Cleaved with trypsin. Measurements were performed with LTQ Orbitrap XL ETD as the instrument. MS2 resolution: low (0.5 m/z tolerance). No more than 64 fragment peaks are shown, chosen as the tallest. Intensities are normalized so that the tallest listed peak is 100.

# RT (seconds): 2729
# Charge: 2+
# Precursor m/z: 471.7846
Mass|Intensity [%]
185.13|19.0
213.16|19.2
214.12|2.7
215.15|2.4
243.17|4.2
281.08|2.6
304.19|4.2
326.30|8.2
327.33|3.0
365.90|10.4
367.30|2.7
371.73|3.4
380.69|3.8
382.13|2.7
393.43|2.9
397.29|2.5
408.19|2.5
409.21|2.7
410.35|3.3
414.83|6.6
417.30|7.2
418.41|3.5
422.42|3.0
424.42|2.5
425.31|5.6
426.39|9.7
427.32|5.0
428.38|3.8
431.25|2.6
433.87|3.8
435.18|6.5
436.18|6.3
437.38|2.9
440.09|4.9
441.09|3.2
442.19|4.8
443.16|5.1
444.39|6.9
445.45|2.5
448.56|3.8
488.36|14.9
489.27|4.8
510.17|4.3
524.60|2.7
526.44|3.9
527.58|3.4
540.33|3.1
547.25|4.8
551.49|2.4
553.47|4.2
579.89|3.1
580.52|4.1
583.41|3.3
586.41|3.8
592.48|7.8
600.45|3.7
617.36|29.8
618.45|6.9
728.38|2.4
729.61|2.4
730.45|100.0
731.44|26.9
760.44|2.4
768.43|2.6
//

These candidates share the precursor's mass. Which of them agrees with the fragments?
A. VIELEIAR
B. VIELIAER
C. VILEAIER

VILEAIER, labeled C. Count of matched b and y ions: 6 for A, 7 for B and 11 for C.

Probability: 0.99
Ions assigned: 185.13: a2+; 213.16: b2+; 304.19: y2+; 326.30: b3+; 365.90: y6++; 417.30: y3+; 488.36: y4+; 489.27: y4+ M+1; 526.44: b5+; 617.36: y5+; 618.45: y5+ M+1; 730.45: y6+; 731.44: y6+ M+1; 768.43: b7+